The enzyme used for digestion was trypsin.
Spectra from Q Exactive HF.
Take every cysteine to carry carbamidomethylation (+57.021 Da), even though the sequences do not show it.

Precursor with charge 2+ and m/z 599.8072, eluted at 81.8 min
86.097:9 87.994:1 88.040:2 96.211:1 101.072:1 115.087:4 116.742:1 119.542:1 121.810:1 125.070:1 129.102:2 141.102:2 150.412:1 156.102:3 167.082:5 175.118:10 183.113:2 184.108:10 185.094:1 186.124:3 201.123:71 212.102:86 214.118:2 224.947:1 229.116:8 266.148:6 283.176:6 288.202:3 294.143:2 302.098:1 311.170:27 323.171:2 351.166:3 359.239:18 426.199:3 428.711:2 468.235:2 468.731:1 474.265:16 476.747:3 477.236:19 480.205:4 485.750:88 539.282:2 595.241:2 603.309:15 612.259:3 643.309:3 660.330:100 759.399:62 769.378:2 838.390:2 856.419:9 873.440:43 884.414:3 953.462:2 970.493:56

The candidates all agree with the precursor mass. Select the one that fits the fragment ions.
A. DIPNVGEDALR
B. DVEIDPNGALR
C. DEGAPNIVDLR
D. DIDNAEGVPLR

A, peptide DIPNVGEDALR. The number of matched b and y ions is 12 for A, 3 for B, 3 for C and 5 for D.

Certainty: confident
Peak assignments:
immonium L/I 86.097
a1 88.040
y1 175.118
internal-PN-CO 184.108
internal-NV-CO 186.124
a2 201.123
internal-PN 212.102
internal-NV 214.118
b2 229.116
y2 288.202
internal-GED 302.098
internal-PNV 311.170
y3 359.239
y8-NH3++ 428.711
y4 474.265
y9-H2O++ 476.747
y9-NH3++ 477.236
y9++ 485.750
b5 539.282
y5 603.309
internal-PNVGED 612.259
y6-NH3 643.309
y6 660.330
y7 759.399
y8-NH3 856.419
y8 873.440
y9-NH3 953.462
y9 970.493